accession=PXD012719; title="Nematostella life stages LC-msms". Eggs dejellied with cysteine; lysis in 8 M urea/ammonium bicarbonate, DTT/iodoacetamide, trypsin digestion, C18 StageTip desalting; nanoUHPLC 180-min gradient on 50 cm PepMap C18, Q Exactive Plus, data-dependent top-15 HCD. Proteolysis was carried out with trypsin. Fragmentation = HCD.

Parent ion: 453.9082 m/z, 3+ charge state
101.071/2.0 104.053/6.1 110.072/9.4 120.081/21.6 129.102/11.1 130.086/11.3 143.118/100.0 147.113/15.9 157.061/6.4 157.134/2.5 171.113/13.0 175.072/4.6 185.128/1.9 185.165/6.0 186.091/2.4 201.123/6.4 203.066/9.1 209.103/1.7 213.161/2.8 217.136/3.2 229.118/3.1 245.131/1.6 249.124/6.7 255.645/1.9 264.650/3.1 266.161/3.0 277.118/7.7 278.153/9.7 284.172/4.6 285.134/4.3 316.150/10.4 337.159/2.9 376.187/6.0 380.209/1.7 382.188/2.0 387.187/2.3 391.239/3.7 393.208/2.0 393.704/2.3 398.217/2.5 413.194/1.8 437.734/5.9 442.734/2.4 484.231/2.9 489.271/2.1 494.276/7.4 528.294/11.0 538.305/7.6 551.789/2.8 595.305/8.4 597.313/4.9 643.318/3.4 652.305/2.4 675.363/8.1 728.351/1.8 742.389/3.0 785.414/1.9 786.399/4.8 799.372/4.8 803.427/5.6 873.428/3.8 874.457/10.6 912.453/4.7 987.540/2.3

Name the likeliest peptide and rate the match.
GISDLAQHFLMK [99%]

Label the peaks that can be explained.
143.12: a2
120.08: imm F
147.11: y1
171.11: b2
130.09: y1-NH3
129.10: y1-H2O
874.46: y7
316.15: int(ISD)
278.15: y2
110.07: imm H
203.07: int(SD)
595.31: y10²⁺
675.36: y5
538.31: y4
494.28: y8²⁺
201.12: int(IS)
104.05: imm M
437.73: y7²⁺
803.43: y6
786.40: y6-NH3
175.07: int(SD-CO)
285.13: int(HF)
391.24: y3
217.14: int(LM-CO)
229.12: int(DL)
484.23: int(AQHF)
337.16: int(AQH)
551.79: y9²⁺
157.13: int(LA-CO)
398.22: int(HFL)
987.54: y8
387.19: int(SDLA)
393.70: y6-NH3²⁺
101.07: imm Q
185.13: int(LA)
413.19: int(QHF)
245.13: int(LM)

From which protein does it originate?
T-complex protein 1 subunit gamma (NEMVEDRAFT_v1g237354, A7SLL4), residues 292 to 303; number of other genes with the same peptide: 1.

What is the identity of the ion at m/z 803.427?
The signal at m/z 803.427 corresponds to y6, namely the last 6 residues (QHFLMK), charge 1+.